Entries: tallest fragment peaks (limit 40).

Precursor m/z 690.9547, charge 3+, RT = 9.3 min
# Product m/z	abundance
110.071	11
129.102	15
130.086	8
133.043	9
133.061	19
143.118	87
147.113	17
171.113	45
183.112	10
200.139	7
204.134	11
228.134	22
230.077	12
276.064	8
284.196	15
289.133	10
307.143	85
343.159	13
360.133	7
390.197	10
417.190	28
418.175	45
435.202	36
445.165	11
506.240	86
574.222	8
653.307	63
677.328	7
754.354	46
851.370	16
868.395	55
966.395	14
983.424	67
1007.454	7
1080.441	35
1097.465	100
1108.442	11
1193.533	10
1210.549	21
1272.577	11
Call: DC[+57.0215]C[+57.0215]YSIHQMAQMGVGEGK
Match probability: 0.90
Elemental formula: C83H131N25O29S4
Theoretical neutral mass: 2069.8427 Da
Intensity explained: 10%
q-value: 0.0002
Observed mass: 2069.842 Da
Residues whose order the peaks leave open: D1-C2, C3-I6, H7-Q8, M9-Q11, M12-V14, G15-E16
Assignments:
147.113: y1 +K
204.134: y2 +G
390.197: y4 +GE
677.328: y7 +MGV
1007.454: y10 +MAQ
1272.577: y12 +HQ
276.064: b2 +DC[+57.0215]
129.102: y1-H2O
130.086: y1-NH3
110.071: H immonium
133.043: C(cam) immonium

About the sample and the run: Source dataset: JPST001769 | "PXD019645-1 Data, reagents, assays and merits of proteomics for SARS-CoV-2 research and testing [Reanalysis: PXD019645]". Digestion was done with trypsin. Spectrometer: Orbitrap Fusion Lumos.